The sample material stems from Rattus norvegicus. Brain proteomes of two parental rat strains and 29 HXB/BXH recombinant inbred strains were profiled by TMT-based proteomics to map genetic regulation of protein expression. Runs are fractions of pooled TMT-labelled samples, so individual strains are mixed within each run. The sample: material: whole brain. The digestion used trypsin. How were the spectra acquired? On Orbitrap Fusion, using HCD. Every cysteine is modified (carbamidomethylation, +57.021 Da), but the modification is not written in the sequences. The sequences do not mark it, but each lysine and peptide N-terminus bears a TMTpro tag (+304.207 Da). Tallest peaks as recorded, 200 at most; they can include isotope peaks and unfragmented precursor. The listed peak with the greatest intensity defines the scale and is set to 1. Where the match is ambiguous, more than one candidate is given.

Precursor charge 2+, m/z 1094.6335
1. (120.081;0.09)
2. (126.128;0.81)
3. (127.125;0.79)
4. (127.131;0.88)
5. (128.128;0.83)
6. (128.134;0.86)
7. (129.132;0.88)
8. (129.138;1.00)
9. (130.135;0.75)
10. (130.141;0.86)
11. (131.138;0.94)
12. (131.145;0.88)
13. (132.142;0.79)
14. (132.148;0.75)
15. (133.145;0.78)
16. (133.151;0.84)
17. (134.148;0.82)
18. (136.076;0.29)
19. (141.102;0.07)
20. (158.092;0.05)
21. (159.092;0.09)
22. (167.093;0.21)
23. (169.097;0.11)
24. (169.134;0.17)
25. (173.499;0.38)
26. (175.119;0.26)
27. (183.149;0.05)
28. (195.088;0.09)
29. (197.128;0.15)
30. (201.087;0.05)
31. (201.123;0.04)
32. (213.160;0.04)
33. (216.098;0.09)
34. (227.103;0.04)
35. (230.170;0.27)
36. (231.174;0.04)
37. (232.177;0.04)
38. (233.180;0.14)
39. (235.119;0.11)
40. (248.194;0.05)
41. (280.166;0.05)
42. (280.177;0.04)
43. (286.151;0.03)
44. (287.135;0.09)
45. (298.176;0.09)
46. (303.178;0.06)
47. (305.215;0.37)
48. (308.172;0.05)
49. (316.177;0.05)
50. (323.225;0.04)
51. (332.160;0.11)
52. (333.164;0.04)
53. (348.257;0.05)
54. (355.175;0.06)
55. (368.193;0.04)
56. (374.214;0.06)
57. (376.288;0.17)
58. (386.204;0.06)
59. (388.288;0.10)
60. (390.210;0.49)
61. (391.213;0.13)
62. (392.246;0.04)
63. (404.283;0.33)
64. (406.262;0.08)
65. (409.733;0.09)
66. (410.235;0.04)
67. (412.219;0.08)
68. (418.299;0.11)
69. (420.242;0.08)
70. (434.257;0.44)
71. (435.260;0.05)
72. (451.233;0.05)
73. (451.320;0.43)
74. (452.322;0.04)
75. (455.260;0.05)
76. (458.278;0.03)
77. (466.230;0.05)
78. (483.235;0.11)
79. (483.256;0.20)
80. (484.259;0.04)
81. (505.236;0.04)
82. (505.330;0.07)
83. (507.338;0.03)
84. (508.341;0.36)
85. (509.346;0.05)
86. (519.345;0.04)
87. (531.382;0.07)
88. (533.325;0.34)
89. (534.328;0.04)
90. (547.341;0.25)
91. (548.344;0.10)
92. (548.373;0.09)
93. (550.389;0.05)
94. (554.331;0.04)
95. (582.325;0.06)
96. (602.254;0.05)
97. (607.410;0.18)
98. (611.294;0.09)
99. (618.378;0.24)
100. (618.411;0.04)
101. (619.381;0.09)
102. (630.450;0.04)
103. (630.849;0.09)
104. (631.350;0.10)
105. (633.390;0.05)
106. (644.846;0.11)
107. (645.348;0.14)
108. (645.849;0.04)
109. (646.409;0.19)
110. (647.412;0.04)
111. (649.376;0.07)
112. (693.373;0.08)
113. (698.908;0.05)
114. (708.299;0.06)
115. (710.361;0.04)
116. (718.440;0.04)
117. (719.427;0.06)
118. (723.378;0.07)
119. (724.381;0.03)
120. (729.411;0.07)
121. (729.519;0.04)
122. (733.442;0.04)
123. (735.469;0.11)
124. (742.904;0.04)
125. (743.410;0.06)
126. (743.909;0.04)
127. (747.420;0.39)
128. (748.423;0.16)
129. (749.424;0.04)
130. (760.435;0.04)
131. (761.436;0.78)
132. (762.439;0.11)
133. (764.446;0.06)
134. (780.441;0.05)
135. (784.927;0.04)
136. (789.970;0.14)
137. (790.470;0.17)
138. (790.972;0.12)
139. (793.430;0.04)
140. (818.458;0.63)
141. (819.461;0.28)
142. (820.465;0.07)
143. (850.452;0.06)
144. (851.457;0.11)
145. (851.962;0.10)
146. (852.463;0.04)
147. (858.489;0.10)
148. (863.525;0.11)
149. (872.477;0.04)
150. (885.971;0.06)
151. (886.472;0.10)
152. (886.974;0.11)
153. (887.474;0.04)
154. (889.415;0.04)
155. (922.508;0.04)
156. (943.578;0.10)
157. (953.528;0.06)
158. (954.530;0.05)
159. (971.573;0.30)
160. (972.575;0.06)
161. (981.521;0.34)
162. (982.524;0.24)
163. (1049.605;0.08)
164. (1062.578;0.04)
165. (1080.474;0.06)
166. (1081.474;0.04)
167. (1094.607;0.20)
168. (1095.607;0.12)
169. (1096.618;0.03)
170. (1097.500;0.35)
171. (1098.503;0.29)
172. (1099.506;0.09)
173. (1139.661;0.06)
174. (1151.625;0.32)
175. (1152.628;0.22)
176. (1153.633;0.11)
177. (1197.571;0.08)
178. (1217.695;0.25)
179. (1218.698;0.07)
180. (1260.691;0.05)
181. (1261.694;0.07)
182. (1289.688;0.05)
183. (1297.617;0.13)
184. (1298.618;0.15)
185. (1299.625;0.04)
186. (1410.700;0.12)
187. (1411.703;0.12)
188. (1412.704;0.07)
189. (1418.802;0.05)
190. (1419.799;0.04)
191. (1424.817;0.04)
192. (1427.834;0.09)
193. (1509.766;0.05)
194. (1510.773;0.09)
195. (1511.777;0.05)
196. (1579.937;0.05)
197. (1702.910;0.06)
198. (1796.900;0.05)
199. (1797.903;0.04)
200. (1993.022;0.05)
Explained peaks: [(126.128, "reporter ion"), (127.125, "reporter ion"), (127.131, "reporter ion"), (128.128, "reporter ion"), (128.134, "reporter ion"), (129.132, "reporter ion"), (129.138, "reporter ion"), (130.135, "reporter ion"), (130.141, "reporter ion"), (131.138, "reporter ion"), (131.145, "reporter ion"), (132.142, "reporter ion"), (132.148, "reporter ion"), (133.145, "reporter ion"), (133.151, "reporter ion"), (134.148, "reporter ion"), (159.092, "immonium W"), (305.215, "intact tag"), (355.175, "internal PAW"), (376.288, "a1"), (404.283, "b1"), (451.320, "y1"), (452.322, "y1 M+1"), (483.235, "internal PAWQ"), (505.330, "a2"), (508.341, "y2"), (509.346, "y2 M+1"), (533.325, "b2"), (534.328, "b2 M+1"), (607.410, "y3"), (611.294, "internal PAWQQ"), (618.411, "a3"), (646.409, "b3"), (647.412, "b3 M+1"), (693.373, "internal PLPAWQ"), (710.361, "internal PAWQQV"), (718.440, "y4-NH3"), (733.442, "a4"), (735.469, "y4"), (761.436, "b4"), (762.439, "b4 M+1"), (858.489, "b5"), (863.525, "y5"), (943.578, "a6"), (971.573, "b6"), (972.575, "b6 M+1"), (1049.605, "y6"), (1139.661, "b8"), (1217.695, "y8"), (1218.698, "y8 M+1"), (1427.834, "y10")]
Best match: VELDPLPAWQQVGK
Match confidence: 99%
Lower-ranked matches: nothing close
PTMs: only the fixed ones; Molecular formula: C89[13C]14H164N20[15N]4O27; Precursor mass error: -1.1 ppm; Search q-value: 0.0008; Taxon: Rattus norvegicus; Observed mass: 2187.252 Da
Probably co-isolated: EIAEAYLGHPVTNAVITVPAYFNDSQR/3 at m/z 1093.90, with y1 175.119, y2 303.178, y3 390.210, y4 505.236, b2 547.341, b3 618.378, b4 747.420, b5 818.458, b6 981.521, b7 1094.607, y9 1097.500, b8 1151.625, y11 1297.617, y12 1410.700, y13 1509.766